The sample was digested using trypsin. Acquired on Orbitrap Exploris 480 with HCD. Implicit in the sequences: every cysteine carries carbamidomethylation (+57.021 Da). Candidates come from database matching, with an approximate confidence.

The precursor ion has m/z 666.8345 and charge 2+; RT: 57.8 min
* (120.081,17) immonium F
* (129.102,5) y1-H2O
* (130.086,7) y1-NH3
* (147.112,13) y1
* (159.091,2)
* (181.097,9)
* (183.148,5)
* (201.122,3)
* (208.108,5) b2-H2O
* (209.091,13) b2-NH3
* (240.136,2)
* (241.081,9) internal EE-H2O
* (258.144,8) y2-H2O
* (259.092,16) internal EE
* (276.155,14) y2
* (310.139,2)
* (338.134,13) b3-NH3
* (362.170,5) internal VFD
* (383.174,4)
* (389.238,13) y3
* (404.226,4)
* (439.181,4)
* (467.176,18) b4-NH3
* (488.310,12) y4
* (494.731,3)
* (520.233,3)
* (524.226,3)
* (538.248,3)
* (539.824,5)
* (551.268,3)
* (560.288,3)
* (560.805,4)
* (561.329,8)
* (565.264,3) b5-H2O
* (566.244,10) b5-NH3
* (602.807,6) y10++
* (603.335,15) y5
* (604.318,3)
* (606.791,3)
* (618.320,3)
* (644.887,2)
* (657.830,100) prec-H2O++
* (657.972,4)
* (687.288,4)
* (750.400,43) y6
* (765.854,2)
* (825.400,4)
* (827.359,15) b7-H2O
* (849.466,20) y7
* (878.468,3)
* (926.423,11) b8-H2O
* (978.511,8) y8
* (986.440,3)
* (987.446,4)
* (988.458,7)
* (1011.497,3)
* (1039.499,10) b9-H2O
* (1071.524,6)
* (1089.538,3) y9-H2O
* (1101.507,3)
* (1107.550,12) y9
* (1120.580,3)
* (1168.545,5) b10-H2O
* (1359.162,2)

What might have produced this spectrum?
QPEEVFDVLEK
Reliability: confident, 99%